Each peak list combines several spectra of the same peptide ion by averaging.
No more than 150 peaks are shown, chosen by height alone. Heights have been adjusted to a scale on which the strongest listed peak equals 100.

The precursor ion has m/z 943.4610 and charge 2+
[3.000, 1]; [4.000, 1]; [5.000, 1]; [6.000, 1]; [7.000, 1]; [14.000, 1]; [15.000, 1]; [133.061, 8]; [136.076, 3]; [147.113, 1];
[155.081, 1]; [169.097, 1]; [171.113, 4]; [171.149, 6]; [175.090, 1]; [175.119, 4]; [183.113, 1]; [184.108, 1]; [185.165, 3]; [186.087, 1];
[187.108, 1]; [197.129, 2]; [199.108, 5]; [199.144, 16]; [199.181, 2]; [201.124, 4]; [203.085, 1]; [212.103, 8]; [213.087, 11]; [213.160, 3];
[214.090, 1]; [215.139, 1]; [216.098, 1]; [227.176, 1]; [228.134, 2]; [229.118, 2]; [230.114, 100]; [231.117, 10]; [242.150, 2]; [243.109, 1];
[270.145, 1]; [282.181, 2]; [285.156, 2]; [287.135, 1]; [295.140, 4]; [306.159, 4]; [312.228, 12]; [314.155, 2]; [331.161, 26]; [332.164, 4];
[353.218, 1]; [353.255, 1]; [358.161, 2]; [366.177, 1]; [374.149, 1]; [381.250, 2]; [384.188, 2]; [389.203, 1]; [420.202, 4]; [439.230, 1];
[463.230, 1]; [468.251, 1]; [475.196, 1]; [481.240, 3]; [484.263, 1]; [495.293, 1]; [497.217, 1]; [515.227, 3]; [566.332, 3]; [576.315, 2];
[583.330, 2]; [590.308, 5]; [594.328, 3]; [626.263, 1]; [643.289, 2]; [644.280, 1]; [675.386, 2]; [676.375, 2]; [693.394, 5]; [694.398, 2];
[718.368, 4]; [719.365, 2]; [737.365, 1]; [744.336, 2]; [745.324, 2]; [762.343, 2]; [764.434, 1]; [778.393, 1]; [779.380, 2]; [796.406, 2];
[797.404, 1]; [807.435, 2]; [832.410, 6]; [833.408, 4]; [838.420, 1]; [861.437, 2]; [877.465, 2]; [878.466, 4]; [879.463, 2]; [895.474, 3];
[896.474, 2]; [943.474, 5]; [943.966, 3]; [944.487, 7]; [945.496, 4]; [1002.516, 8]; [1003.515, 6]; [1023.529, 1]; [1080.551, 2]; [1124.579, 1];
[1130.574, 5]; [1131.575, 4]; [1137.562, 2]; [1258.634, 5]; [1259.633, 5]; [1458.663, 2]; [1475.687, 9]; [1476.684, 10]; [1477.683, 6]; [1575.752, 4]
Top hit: AMPNTPALVNAGMTSVTPN
ID confidence: 99%
Share of listed intensity explained: 53%; Backbone bonds with an ion: 8 of 18; Taxon: Escherichia coli; Order not shown by the fragments: A1-M2, P3-T5, P6-L8, N10-A11, G12-V16
Fragment assignments:
| m/z | ion |
|---|---|
| 133.061 | y1 |
| 230.114 | y2 |
| 331.161 | y3 |
| 203.085 | b2 |
| 515.227 | b5 |
| 796.406 | b8 |
| 895.474 | b9 |
| 1080.551 | b11 |
| 212.103 | y2-H2O |
| 213.087 | y2-NH3 |
| 497.217 | b5-H2O |
| 778.393 | b8-H2O |
| 779.380 | b8-NH3 |
| 877.465 | b9-H2O |
| 175.090 | a2 |
| 943.474 | parent++ |
| 169.097 | internal PA |
| 171.113 | internal TP-CO |
| 183.113 | internal VT-H2O |
| 185.165 | internal LV-CO |
| 186.087 | internal NA |
| 187.108 | internal SV |
| 199.108 | internal TP |
| 201.124 | internal VT |
| 213.160 | internal LV |
| 216.098 | internal NT |
| 243.109 | internal NAG |
| 270.145 | internal TPA |
| 282.181 | internal PAL |
| 285.156 | internal VNA |
| 374.149 | internal NAGM |
| 381.250 | internal PALV |
| 384.188 | internal NTPA |
| 389.203 | internal TSVT |
| 481.240 | internal PNTPA |
| 495.293 | internal PALVN |
| 566.332 | internal PALVNA |
| 594.328 | internal PNTPAL |
| 214.090 | y2-NH3 isotope |
| 231.117 | y2 isotope |
| 332.164 | y3 isotope |
| 797.404 | b8 isotope |
| 896.474 | b9 isotope |
| 943.966 | parent++ isotope |

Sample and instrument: The sample is from Escherichia coli. Spectra were acquired by HCD fragmentation.